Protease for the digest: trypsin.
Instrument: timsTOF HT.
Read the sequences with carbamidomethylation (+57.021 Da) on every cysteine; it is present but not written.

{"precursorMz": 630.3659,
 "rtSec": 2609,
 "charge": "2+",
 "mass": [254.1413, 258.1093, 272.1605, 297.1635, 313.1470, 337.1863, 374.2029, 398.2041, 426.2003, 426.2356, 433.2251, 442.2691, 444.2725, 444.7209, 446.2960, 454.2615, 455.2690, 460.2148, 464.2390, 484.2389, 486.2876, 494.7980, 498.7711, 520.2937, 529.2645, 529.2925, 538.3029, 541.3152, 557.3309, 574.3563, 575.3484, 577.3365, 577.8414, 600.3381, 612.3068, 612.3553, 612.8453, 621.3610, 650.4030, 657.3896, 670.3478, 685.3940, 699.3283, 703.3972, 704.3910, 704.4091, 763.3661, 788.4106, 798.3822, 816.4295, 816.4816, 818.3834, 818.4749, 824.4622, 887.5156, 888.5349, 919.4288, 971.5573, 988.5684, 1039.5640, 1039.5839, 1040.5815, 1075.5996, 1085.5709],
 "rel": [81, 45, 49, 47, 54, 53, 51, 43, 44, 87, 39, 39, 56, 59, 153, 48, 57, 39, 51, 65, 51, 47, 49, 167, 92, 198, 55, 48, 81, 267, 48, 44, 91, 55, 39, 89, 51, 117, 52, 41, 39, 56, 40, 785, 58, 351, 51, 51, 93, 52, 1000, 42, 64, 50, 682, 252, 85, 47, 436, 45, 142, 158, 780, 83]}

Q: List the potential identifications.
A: ALSTAIEQSVLK
Conf.: confident

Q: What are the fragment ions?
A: int. EQ at 258.1093, b3 at 272.1605, b5-H2O at 426.2356, y4 at 446.2960, y10-H2O++ at 529.2925, y10++ at 538.3029, b6 at 557.3309, y5 at 574.3563, prec-H2O++ at 621.3610, y6-H2O at 685.3940, y6 at 703.3972, y7 at 816.4816, y8 at 887.5156, y9 at 988.5684, y10 at 1075.5996

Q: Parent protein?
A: 50S ribosomal protein L1 (NEF87_004208, A0ABY6HWL4), residues 11 to 22.

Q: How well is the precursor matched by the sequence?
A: A theoretical m/z of 630.3639 puts the error at +3.2 ppm.

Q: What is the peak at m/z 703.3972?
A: The ion y6 accounts for m/z 703.3972: the last 6 residues (EQSVLK), charge 1+.

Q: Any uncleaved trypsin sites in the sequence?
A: No missed cleavages.